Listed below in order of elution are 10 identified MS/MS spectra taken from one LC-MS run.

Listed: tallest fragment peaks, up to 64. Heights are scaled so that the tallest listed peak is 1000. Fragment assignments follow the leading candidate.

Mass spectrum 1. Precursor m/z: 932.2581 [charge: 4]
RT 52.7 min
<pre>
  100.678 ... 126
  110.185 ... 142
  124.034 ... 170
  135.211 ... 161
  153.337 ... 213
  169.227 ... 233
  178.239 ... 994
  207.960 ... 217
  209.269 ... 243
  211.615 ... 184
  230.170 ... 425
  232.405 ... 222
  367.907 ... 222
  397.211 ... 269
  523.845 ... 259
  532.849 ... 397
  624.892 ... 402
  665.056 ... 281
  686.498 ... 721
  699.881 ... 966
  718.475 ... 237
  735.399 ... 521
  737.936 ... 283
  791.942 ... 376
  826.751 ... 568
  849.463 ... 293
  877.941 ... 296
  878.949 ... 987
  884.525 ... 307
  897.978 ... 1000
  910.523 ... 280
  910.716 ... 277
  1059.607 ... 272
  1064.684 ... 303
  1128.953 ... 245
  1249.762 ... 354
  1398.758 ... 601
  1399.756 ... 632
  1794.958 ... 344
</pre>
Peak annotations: 1398.758 -> y11; 699.881 -> y11^2; 735.399 -> y12^2; 791.942 -> y13^2; 849.463 -> y14^2; 1794.958 -> y15; 897.978 -> y15^2; 686.498 -> b2; 1064.684 -> b6; 532.849 -> b6^2; 624.892 -> b8^2; 737.936 -> b10^2; 884.525 -> y6-17; 523.845 -> b6-18^2; 397.211 -> internal PDLA; 230.170 -> cleaved tag; 1399.756 -> y11 13C
Candidates:
1. [+229.1629]-VK[+229.1629]PPPSPSPEGPSSQPDLAPEEAAGSQRPK[+229.1629] via the M+1 peak (0.90)

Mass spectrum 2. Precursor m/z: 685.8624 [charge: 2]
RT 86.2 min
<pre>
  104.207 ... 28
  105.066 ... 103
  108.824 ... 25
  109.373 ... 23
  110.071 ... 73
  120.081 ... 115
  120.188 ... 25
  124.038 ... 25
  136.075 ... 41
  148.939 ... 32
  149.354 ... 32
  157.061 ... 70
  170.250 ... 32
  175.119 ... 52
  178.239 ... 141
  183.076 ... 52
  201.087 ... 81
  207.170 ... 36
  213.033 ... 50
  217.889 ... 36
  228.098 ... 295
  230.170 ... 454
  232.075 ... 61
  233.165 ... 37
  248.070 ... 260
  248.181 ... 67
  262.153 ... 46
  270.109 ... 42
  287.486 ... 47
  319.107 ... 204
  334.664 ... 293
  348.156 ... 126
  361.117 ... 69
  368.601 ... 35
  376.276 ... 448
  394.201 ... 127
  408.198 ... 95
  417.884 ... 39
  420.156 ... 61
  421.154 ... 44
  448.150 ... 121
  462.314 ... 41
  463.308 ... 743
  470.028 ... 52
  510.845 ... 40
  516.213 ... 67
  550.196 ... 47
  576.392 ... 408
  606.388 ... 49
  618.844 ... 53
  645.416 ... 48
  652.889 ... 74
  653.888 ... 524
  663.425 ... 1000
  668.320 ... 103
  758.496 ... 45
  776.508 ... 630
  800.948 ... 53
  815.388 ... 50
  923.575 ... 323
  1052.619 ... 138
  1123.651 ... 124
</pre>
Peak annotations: 376.276 -> y1; 463.308 -> y2; 576.392 -> y3; 663.425 -> y4; 776.508 -> y5; 923.575 -> y6; 1052.619 -> y7; 1123.651 -> y8; 248.070 -> b2; 319.107 -> b3; 448.150 -> b4; 645.416 -> y4-18; 758.496 -> y5-18; 420.156 -> a4; 183.076 -> internal AE-18; 201.087 -> internal AE; 232.075 -> internal C[+57.0215]A; 348.156 -> internal AEF; 361.117 -> internal C[+57.0215]AE; 120.081 -> imm(F); 230.170 -> cleaved tag
Candidates:
1. SC[+57.0215]AEFLSLSK[+229.1629] (0.99)

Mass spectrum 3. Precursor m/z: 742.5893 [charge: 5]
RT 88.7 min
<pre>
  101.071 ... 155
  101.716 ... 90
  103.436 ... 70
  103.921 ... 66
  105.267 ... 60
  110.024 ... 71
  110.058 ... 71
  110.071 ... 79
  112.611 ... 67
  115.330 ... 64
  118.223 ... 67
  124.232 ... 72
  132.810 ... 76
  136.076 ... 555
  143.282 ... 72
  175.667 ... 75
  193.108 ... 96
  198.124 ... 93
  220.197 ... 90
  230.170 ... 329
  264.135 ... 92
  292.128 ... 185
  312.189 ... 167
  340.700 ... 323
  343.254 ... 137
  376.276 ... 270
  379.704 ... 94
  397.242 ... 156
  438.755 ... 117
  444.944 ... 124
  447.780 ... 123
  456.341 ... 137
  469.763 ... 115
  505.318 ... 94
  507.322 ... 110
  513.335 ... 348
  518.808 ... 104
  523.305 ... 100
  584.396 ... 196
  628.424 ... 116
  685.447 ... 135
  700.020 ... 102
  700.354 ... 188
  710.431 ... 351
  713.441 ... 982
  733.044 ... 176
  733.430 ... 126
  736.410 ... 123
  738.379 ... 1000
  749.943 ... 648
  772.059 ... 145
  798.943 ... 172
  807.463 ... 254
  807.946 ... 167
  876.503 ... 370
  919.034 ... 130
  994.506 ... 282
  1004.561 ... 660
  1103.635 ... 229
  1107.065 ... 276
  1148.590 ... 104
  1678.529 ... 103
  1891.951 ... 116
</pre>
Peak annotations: 376.276 -> y1; 513.335 -> y2; 749.943 -> y9^2; 807.463 -> y10^2; 994.506 -> y14^2; 1107.065 -> y16^2; 738.379 -> y16^3; 772.059 -> y17^3; 343.254 -> b1; 456.341 -> b2; 584.396 -> b3; 713.441 -> b4; 876.503 -> b5; 1004.561 -> b6; 1103.635 -> b7; 469.763 -> y6-17^2; 798.943 -> y10-17^2; 1148.590 -> y17-18^2; 685.447 -> a4; 264.135 -> internal YQ-28; 292.128 -> internal YQ; 101.071 -> imm(Q); 110.071 -> imm(H); 136.076 -> imm(Y); 230.170 -> cleaved tag
Candidates:
1. [+229.1629]-ILQEYQVQYTPQGDSDN[+0.9840]GK[+229.1629]ENQTVHK[+229.1629] via the M+1 peak (0.85)

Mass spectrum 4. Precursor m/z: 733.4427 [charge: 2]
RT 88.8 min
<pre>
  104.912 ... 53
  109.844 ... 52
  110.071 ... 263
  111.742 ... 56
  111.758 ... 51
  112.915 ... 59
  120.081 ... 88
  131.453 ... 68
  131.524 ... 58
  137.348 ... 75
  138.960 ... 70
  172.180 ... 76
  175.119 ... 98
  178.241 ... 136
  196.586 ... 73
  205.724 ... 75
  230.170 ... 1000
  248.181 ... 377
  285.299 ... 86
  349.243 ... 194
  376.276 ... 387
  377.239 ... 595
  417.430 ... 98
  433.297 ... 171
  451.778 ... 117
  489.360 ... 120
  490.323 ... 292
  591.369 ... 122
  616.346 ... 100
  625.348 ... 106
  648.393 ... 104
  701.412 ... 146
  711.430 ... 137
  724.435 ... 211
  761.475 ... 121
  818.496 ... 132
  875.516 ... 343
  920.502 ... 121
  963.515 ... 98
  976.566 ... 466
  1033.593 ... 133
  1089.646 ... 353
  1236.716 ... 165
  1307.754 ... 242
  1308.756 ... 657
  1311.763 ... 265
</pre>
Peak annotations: 376.276 -> y1; 433.297 -> y2; 761.475 -> y6; 818.496 -> y7; 875.516 -> y8; 976.566 -> y9; 1089.646 -> y10; 377.239 -> b1; 490.323 -> b2; 591.369 -> b3; 648.393 -> b4; 920.502 -> b8; 1033.593 -> b9; 349.243 -> a1; 724.435 -> prec-18^2; 120.081 -> imm(F); 230.170 -> cleaved tag
Candidates:
1. [+229.1629]-FITGGGTGLGK[+229.1629] (0.99)

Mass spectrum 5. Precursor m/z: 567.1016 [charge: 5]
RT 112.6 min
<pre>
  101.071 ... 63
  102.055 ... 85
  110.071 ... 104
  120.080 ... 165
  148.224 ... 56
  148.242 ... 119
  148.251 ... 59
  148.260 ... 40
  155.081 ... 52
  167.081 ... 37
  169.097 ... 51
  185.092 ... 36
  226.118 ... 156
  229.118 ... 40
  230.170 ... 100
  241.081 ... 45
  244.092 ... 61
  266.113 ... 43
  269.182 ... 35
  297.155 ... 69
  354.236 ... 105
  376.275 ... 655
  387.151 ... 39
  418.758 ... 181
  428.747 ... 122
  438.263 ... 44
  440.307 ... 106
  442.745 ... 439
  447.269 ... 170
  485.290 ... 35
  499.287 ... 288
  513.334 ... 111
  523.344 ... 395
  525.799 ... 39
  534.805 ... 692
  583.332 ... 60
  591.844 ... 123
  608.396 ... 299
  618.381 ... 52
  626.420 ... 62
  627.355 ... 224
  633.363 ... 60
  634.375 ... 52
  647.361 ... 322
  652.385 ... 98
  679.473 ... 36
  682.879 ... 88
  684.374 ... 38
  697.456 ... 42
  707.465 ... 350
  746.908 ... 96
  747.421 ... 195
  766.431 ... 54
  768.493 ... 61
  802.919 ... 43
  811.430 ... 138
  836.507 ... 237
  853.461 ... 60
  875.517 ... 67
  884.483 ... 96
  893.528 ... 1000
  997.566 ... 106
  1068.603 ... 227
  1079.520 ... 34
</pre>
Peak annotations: 376.275 -> y1; 523.344 -> y2; 652.385 -> y3; 766.431 -> y4; 853.461 -> y5; 618.381 -> b3; 747.421 -> b4; 884.483 -> b5; 442.745 -> b5^2; 997.566 -> b6; 499.287 -> b6^2; 1068.603 -> b7; 534.805 -> b7^2; 583.332 -> b8^2; 647.361 -> b9^2; 682.879 -> b10^2; 746.908 -> b11^2; 811.430 -> b12^2; 634.375 -> y3-18; 1079.520 -> y7-17; 525.799 -> b7-18^2; 802.919 -> b12-17^2; 169.097 -> internal AP; 226.118 -> internal PQ; 229.118 -> internal ID; 244.092 -> internal DQ; 297.155 -> internal APQ; 101.071 -> imm(Q); 102.055 -> imm(E); 110.071 -> imm(H); 120.080 -> imm(F); 230.170 -> cleaved tag
Candidates:
1. [+229.1629]-FLQEHLAPQAQEIDQSNEFK[+229.1629] via the M+1 peak (0.99)

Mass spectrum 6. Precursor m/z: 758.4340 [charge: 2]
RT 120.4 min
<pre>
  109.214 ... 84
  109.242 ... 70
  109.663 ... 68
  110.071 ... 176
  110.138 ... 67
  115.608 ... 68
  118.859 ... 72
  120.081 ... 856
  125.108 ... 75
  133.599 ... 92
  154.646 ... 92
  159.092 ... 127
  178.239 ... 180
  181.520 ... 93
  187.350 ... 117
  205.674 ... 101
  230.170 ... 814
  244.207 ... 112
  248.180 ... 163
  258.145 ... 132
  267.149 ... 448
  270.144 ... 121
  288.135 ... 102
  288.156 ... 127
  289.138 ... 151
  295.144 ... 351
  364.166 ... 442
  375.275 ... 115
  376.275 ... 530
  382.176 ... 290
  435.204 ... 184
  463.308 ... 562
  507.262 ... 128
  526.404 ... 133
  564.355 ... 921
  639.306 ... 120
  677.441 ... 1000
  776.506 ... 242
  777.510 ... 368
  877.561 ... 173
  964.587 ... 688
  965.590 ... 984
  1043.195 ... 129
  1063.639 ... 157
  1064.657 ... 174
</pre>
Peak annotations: 376.275 -> y1; 463.308 -> y2; 564.355 -> y3; 677.441 -> y4; 776.506 -> y5; 877.561 -> y6; 964.587 -> y7; 295.144 -> b2; 382.176 -> b3; 364.166 -> b3-18; 435.204 -> b4-18; 267.149 -> a2; 258.145 -> internal SAV; 270.144 -> internal VST-18; 288.156 -> internal VST; 120.081 -> imm(F); 230.170 -> cleaved tag
Candidates:
1. FFSAVSTVLTSK[+229.1629] (0.99)

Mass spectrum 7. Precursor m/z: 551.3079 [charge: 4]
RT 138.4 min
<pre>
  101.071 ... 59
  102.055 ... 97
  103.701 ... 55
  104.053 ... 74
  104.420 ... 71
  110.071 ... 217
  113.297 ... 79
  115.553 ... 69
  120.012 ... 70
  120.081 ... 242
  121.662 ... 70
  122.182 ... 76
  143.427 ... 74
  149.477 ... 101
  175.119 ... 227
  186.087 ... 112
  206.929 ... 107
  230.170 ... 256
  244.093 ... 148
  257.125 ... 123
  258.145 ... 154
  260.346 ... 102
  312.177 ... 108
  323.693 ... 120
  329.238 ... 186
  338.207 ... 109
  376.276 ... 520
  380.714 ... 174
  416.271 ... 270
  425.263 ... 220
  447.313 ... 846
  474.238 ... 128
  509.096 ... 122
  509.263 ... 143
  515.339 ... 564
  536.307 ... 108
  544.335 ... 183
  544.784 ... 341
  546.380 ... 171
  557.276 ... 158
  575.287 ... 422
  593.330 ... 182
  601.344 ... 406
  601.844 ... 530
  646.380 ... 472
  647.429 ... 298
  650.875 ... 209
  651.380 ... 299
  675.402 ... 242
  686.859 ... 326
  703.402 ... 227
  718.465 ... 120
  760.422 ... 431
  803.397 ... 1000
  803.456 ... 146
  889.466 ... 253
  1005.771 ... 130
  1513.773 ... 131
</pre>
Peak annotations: 175.119 -> y1; 312.177 -> y2; 425.263 -> y3; 675.402 -> y5; 338.207 -> y5^2; 803.456 -> y6; 601.344 -> y10^2; 650.875 -> y11^2; 474.238 -> b2; 575.287 -> b3; 803.397 -> b5; 889.466 -> b14^2; 557.276 -> b3-18; 101.071 -> imm(Q); 102.055 -> imm(E); 110.071 -> imm(H); 230.170 -> cleaved tag; 601.844 -> y10^2 13C; 651.380 -> y11^2 13C
Candidates:
1. [+229.1629]-DETLDVVN[+0.9840]GLLQHILHR (0.95)

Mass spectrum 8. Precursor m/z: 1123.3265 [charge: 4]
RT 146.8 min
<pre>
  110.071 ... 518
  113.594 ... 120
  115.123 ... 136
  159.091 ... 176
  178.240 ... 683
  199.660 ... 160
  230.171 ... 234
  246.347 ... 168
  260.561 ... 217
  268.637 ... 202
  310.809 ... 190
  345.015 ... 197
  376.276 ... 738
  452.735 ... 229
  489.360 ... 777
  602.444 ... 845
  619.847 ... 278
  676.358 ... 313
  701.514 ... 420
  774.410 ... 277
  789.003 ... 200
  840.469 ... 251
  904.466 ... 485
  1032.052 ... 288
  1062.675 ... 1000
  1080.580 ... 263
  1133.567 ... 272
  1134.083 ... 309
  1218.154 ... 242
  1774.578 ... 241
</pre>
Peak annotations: 376.276 -> y1; 489.360 -> y2; 602.444 -> y3; 701.514 -> y4; 1062.675 -> y7; 1032.052 -> y15^2; 1080.580 -> y16^2; 676.358 -> b4; 904.466 -> b6; 840.469 -> b6-64; 110.071 -> imm(H); 159.091 -> imm(W); 230.171 -> cleaved tag
Candidates:
1. [+229.1629]-EVAM[+15.9949]VELTTTNLEWLHGC[+57.0215]PPPYHTFEEPTYVLLK[+229.1629] via the M+1 peak (0.90)

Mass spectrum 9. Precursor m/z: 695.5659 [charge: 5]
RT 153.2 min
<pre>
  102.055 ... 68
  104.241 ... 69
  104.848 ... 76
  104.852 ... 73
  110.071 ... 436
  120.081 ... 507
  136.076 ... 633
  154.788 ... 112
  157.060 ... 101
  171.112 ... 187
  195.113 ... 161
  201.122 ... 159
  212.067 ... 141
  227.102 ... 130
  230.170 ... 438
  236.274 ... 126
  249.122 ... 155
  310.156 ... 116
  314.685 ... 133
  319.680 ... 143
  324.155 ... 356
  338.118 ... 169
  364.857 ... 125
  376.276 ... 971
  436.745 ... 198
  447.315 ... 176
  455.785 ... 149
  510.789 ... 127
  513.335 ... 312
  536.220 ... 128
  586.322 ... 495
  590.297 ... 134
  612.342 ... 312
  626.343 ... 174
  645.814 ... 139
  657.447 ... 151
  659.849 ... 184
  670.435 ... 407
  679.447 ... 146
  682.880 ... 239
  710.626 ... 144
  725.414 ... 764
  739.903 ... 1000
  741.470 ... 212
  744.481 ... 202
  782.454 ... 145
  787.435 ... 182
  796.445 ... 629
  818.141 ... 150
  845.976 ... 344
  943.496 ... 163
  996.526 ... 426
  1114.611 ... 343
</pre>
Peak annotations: 376.276 -> y1; 513.335 -> y2; 314.685 -> y3^2; 725.414 -> y4; 436.745 -> y5^2; 586.322 -> y8^2; 659.849 -> y9^2; 670.435 -> b4; 741.470 -> b5; 1114.611 -> b8; 626.343 -> b9^2; 682.880 -> b10^2; 739.903 -> b11^2; 796.445 -> b12^2; 845.976 -> b13^2; 996.526 -> b16^2; 787.435 -> b12-18^2; 171.112 -> internal AV; 102.055 -> imm(E); 110.071 -> imm(H); 120.081 -> imm(F); 136.076 -> imm(Y); 230.170 -> cleaved tag
Candidates:
1. [+229.1629]-VLLDAVC[+57.0215]NHLNLVEGDYFGLEFPDHK[+229.1629] via the M+1 peak (0.99)

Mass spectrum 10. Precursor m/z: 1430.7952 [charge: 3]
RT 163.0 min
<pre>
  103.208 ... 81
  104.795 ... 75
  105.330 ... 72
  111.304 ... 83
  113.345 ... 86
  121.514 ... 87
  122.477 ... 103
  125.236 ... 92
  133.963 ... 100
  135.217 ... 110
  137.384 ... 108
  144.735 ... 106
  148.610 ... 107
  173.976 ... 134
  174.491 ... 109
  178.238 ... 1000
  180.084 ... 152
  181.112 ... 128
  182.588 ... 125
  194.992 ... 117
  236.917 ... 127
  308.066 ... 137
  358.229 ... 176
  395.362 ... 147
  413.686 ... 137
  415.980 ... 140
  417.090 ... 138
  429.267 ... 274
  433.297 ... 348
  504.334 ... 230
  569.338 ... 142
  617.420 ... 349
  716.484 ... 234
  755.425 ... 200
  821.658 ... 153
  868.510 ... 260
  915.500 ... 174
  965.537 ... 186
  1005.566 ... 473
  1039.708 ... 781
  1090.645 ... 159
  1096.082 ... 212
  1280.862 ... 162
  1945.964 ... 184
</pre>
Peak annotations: 433.297 -> y2; 504.334 -> y3; 617.420 -> y4; 716.484 -> y5; 1039.708 -> y8; 1280.862 -> y11; 358.229 -> b1; 429.267 -> b2; 755.425 -> b5; 868.510 -> b6; 1005.566 -> b7; 915.500 -> b15^2; 1096.082 -> b18^2
Candidates:
1. [+229.1629]-QAPQTIHLPSGEILDVFDAAEQYQQAGLPLIVLAGK[+229.1629] via the M+1 peak (0.90)

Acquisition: The sample is from Felis catus. Sample conditions: material: kidney medulla. For digestion, trypsin was used. Instrument = Orbitrap Fusion Lumos.